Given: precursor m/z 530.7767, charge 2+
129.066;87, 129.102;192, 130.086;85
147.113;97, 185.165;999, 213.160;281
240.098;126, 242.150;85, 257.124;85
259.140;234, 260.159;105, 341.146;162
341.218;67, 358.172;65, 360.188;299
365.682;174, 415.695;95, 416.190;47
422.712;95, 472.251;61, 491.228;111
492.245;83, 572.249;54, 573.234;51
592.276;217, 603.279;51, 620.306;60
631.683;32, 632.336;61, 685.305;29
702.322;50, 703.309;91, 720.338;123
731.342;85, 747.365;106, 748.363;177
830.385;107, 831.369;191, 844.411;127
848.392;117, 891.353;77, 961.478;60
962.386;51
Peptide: VLTEADTPSK
Confidence in the match: weak, 50%
Observed mass: 1059.539 Da
Peak identities: 129.102: y(1)-H2O | 130.086: y(1)-NH3 | 147.113: y(1) | 185.165: a(2) | 213.160: b(2) | 415.695: y(8)-H2O 2+ | 416.190: y(8)-NH3 2+ | 747.365: y(7) | 830.385: y(8)-H2O | 831.369: y(8)-NH3 | 848.392: y(8) | 961.478: y(9)

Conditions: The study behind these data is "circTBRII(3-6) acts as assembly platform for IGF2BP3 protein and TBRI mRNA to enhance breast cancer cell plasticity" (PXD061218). Material from Homo sapiens was analysed. Experimental condition: strain: MDA-MB-231; material: cell lysate; extract: RNA pull-down with biotinylated antisense probe, on-bead tryptic digest. Digestion: trypsin. The instrument was Orbitrap Exploris 480, and the fragmentation method was HCD.